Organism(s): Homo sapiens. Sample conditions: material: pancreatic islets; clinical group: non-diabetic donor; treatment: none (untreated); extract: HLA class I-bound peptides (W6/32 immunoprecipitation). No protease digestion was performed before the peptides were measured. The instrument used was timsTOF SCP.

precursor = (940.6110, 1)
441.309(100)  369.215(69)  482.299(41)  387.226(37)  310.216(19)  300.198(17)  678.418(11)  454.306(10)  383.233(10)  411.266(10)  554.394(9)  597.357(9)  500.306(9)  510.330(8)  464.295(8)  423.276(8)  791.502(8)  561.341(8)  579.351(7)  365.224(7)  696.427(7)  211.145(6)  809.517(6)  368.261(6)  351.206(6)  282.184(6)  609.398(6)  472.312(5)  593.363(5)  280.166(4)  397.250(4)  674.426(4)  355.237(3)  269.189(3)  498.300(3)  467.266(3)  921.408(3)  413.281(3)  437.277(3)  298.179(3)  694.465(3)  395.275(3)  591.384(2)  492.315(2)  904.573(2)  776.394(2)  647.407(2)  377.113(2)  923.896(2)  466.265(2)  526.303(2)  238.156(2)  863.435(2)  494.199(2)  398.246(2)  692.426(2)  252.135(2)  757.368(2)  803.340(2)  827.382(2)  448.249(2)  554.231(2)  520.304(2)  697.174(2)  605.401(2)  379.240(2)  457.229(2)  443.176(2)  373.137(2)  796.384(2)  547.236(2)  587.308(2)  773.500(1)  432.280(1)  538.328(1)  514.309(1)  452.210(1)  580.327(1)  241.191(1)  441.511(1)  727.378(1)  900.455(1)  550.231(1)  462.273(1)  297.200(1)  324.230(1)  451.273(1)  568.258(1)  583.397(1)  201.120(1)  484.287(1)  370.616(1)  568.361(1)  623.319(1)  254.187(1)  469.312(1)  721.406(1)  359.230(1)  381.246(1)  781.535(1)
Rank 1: VLSSLPVLL
Certainty: 0.80
Not ruled out: SLVSIPLVI (0.10)
The evidence is split between these peptides.
Interpreted peaks (first sequence):
internal-LS: 201.120
internal-LP: 211.145
internal-SLP-H2O: 280.166
internal-SLP: 298.179
b3: 300.198
internal-LPV: 310.216
a4: 359.230
b4-H2O: 369.215
b4: 387.226
internal-SLPV: 397.250
internal-SLPV iso1: 398.246
y4: 441.309
a5: 472.312
b5-H2O: 482.299
b5: 500.306
y5: 554.394
b6-H2O: 579.351
b6: 597.357
b7-H2O: 678.418
b7: 696.427
b8-H2O: 791.502
b8: 809.517